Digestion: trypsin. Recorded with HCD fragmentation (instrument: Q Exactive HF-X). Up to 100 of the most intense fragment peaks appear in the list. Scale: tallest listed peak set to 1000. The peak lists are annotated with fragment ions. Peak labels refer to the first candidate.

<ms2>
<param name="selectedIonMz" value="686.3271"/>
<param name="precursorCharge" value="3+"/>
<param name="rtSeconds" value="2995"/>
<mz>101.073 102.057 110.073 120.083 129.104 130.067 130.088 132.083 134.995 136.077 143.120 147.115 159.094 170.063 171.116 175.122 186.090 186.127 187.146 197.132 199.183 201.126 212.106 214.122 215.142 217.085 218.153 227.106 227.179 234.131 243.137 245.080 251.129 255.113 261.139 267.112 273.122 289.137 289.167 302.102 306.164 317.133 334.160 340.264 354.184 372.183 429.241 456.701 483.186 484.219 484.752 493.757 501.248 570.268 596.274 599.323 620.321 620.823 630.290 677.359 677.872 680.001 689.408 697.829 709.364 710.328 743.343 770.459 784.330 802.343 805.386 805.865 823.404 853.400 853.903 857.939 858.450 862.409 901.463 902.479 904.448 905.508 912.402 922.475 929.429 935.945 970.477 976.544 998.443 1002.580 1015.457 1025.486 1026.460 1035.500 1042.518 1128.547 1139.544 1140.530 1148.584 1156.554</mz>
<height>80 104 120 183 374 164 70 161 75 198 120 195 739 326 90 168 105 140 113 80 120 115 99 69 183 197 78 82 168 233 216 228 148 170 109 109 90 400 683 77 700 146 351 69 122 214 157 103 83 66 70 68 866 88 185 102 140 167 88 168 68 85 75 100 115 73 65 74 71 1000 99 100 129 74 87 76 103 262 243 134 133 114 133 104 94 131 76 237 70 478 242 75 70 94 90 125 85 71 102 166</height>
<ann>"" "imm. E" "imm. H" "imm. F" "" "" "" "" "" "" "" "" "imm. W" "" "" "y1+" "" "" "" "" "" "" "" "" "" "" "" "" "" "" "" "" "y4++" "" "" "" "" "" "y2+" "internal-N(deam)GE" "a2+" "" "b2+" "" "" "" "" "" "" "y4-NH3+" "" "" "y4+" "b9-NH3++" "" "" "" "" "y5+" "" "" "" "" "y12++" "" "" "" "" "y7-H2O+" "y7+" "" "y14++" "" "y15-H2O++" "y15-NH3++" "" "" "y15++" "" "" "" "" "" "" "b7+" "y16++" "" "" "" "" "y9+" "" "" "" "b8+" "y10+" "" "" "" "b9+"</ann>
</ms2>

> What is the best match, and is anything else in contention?
  WFLSEHEINVN(deam)GEPDNR 0.95